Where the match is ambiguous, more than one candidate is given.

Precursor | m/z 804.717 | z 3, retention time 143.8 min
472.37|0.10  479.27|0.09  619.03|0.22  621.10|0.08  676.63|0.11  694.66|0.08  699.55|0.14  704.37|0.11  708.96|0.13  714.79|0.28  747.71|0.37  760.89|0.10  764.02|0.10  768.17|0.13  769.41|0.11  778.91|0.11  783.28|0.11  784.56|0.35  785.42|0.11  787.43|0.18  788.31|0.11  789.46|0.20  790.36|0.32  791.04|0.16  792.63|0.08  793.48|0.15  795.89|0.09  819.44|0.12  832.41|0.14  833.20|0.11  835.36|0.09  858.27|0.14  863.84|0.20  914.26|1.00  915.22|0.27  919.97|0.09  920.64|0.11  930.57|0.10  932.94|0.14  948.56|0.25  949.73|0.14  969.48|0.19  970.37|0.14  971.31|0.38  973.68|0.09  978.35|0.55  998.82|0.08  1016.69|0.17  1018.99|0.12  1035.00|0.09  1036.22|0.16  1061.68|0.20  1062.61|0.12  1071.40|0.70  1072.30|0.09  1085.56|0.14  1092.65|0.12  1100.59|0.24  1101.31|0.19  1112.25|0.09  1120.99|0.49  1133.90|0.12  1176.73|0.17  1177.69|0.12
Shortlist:
1. [Carbamyl]-EADLILHLIDSSNEDYAGHEK: 80%
2. none of these: 20%
Measured neutral mass: 2411.129 Da
Fragment assignments: y16++ (914.26), y20++ (1120.99), y17++ (971.31), y20+++ (747.71), y8+ or b8+ (948.56), y11++ (619.03), b9+ (1061.68), y14++ (789.46), b10+ (1176.73), y15++ (858.27), y7+ (819.44), b20++ (1133.90), b10+ isotope (1177.69), y6+ (704.37), b4+ (472.37), b8-H2O+ or y8-H2O+ (930.57), b7+ (835.36)

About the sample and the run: Biological source: Bacillus subtilis subsp. subtilis str. 168. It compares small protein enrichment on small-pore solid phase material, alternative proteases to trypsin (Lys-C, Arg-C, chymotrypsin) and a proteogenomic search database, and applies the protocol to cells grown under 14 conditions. Digest: trypsin. The peptide ions were fragmented by CID. Low-resolution MS/MS; allow 0.5 m/z on fragment masses.